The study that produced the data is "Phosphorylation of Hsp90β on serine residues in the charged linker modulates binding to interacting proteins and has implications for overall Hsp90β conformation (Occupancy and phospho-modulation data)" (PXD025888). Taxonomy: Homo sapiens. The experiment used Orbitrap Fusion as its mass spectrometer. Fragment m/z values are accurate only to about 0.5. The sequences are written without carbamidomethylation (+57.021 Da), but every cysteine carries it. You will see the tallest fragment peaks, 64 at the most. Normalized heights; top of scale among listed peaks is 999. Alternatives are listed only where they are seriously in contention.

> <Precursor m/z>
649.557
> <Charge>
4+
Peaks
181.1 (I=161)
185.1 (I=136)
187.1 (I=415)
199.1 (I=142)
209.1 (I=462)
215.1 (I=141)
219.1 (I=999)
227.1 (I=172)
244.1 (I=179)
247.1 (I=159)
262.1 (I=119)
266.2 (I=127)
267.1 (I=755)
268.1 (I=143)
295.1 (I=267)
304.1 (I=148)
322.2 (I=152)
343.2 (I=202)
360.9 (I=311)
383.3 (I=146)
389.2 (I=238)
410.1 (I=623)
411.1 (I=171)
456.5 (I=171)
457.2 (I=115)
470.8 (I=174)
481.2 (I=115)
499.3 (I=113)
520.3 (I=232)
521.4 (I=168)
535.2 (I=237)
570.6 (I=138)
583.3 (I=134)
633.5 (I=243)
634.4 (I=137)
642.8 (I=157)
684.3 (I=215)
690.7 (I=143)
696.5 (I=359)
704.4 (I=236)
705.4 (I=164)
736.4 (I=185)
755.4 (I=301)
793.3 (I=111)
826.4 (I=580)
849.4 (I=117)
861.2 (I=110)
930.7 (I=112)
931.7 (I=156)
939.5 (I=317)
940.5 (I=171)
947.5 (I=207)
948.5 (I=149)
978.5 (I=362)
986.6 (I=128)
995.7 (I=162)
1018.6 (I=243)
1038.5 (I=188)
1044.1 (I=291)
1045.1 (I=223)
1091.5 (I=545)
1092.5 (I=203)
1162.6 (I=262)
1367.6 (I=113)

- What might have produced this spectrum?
  YMDVPENNQHGYEAGSVALHVEK[Label:13C(6)15N(2)]
Confidence: 0.99

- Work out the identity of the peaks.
  267.1: a(2), 295.1: b(2), 383.3: y(3), 410.1: b(3), 411.1: b(3) iso1, 481.2: a(4), 520.3: y(4), 633.5: y(5), 684.3: y(13) 2+, 696.5: y(19) 3+, 704.4: y(6), 849.4: b(7), 947.5: y(9), 948.5: y(9) iso1, 986.6: y(18)-H2O 2+, 995.7: y(18) 2+, 1018.6: y(10), 1038.5: b(19) 2+, 1044.1: y(19) 2+, 1091.5: b(9), 1092.5: b(9) iso1, 1367.6: y(13)